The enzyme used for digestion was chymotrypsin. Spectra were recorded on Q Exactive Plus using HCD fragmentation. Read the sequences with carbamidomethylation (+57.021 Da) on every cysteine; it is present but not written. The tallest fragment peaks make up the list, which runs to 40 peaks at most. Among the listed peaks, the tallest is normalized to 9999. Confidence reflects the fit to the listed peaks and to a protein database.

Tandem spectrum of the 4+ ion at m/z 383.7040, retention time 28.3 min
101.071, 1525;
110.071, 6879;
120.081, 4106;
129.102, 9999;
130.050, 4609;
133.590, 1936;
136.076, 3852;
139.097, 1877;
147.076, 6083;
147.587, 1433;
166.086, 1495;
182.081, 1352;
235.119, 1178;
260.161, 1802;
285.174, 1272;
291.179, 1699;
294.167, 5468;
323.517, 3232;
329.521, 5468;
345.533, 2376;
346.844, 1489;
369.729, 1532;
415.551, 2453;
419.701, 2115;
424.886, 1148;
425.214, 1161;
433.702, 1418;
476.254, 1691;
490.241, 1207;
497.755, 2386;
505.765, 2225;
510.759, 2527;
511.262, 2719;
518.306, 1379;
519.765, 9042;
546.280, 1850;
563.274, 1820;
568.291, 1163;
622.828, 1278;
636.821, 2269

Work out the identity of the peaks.
147.076 y1 | 260.161 y2 | 563.274 y10(2+) | 294.167 b2 | 147.587 b2(2+) | 519.765 b9(2+) | 346.844 b9(3+) | 568.291 b10(2+) | 636.821 b11(2+) | 424.886 b11(3+) | 130.050 y1-NH3 | 510.759 b9-H2O(2+) | 235.119 internal PH | 101.071 Q immonium | 110.071 H immonium | 511.262 b9-H2O(2+)+i

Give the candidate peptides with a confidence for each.
RHIADRMGTPHLQ, probability 0.99

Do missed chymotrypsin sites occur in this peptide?
Missed sites: 1, after L12.

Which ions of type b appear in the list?
b2, b9, b10 and b11.

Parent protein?
Dynamin-3 (DNM3, Q9UQ16), residues 266 to 278.

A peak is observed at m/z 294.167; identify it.
Identity of m/z 294.167: b2 - the first 2 residues (RH), charge 1+.